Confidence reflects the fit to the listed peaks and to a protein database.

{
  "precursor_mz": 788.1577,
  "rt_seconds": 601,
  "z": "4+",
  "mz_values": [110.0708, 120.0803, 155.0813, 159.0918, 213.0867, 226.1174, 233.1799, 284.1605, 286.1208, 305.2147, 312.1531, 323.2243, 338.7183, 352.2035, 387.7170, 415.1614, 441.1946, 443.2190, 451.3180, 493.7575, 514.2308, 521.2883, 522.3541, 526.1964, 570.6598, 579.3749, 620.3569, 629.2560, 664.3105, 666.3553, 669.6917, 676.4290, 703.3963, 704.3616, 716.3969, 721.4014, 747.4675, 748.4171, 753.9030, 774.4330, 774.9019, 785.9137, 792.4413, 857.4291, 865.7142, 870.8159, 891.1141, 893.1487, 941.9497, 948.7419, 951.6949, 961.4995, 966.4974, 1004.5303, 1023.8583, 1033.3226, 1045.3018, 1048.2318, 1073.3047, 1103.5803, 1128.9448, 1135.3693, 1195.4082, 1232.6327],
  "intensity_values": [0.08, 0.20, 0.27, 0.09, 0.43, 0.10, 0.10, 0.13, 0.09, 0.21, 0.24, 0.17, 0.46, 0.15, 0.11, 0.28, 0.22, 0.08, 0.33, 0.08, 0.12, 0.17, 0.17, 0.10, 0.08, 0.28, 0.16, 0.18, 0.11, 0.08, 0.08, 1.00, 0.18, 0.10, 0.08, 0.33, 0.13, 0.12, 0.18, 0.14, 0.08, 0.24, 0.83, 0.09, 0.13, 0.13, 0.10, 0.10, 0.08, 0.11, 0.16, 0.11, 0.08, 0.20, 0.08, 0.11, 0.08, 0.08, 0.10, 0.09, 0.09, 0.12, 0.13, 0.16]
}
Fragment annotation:
676.4290 → y4
792.4413 → b5
338.7183 → y4 2+
213.0867 → internal PD
451.3180 → y1
721.4014 → b4
579.3749 → y3
415.1614 → internal PGME
155.0813 → internal PG
312.1531 → internal PDV
441.1946 → internal PDVE
305.2147 → tag ion
1004.5303 → b7
703.3963 → b4-H2O
629.2560 → internal PGMEVD
522.3541 → y2
521.2883 → b2
1232.6327 → b9
620.3569 → b3
774.4330 → b5-H2O
747.4675 → y5
514.2308 → internal PGMEV
226.1174 → internal QP
286.1208 → internal PGM
1103.5803 → b8
Candidates:
- [TMTpro]-TDVTAPDVEVSQPGMEVDVEAPGAK[TMTpro] - firm, 99%
Mods: a TMTpro tag on the N-terminus and a TMTpro tag on K25; Chemical formula: C123[13C]14H223N29[15N]4O48S; Calculated monoisotopic mass: 3148.6095 Da; Error: -2.5 ppm; Matched intensity: 61%; Bond coverage: 12 of 24; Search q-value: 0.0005; Protein's organism: Homo sapiens; Observed mass: 3148.602 Da

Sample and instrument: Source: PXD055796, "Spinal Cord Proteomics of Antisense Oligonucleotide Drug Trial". Material from Homo sapiens was analysed. Experimental condition: run type: fraction series; material: spinal cord tissue; extract: high-pH reversed-phase peptide fraction; fraction: 49. enzyme=trypsin. Instrument used: Orbitrap Astral. Fragmentation used: HCD.